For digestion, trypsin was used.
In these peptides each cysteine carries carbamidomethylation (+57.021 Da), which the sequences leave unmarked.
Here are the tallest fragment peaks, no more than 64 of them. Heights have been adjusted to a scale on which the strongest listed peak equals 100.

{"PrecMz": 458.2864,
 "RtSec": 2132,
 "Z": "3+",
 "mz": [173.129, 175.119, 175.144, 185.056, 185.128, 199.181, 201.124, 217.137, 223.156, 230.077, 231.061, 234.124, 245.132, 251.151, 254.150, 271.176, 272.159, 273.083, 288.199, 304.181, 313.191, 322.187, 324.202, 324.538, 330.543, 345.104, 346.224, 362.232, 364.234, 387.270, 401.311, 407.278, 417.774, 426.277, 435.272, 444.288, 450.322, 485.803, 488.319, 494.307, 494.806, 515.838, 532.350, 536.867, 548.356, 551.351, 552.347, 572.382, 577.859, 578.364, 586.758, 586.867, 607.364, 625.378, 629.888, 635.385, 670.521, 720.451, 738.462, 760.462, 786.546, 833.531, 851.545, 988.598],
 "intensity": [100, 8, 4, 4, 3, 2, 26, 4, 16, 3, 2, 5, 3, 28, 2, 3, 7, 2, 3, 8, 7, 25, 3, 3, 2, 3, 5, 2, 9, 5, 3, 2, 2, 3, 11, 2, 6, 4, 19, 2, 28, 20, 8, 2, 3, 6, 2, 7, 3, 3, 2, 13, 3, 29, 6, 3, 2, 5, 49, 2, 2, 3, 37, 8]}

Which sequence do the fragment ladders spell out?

With m/z 458.2864 and charge 3+, the precursor has a neutral mass of 1371.837 Da.

The y series goes from the C-terminus, and its starting value is water plus a proton (19.018):
y1 175.119: +156.101 = R
y2 288.199: +113.080 = L/I
y3 387.270: +99.071 = V
y4 488.319: +101.049 = T
y5 625.378: +137.059 = H
y6 738.462: +113.084 = L/I
y7 851.545: +113.083 = L/I
y8 988.598: +137.053 = H
End of the y ladder to MH+: 384.25 = an unresolved gap

Reading from the N-terminal end, the b series starts at a proton (1.007):
b2 201.124: +200.117 = a gap consistent with L/I + S, or T + V
b3 272.159: +71.035 = A
b 635.385: +363.226 = an unresolved gap

From b 272.159, y 988.598 and the neutral mass: 113.09 = L/I

These singly charged ions give only part of the sequence: [200.117 Da]ALHLLHTVLR. Leu and Ile weigh the same, so both are written L.

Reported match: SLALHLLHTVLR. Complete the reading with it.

- SL: calculated 200.116, observed 200.117
Peptide mass: 1371.835 Da (calculated).

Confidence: secure
Peak labels:
- a2, 173.129
- y1, 175.119
- int LA, 185.128
- b2, 201.124
- int LH-CO, 223.156
- int LH, 251.151
- b3-H2O, 254.150
- y2-NH3, 271.176
- b3, 272.159
- y2, 288.199
- y5^2, 313.191
- int ALH, 322.187
- int LHL, 364.234
- y3, 387.270
- y7^2, 426.277
- int LALH, 435.272
- y8-H2O^2, 485.803
- y4, 488.319
- y8^2, 494.806
- y9^2, 551.351
- y10-H2O^2, 577.859
- y10-H2O^2+i, 578.364
- y10^2, 586.867
- y5-H2O, 607.364
- y5, 625.378
- b6, 635.385
- y6-H2O, 720.451
- y6, 738.462
- y7-H2O, 833.531
- y7, 851.545
- y8, 988.598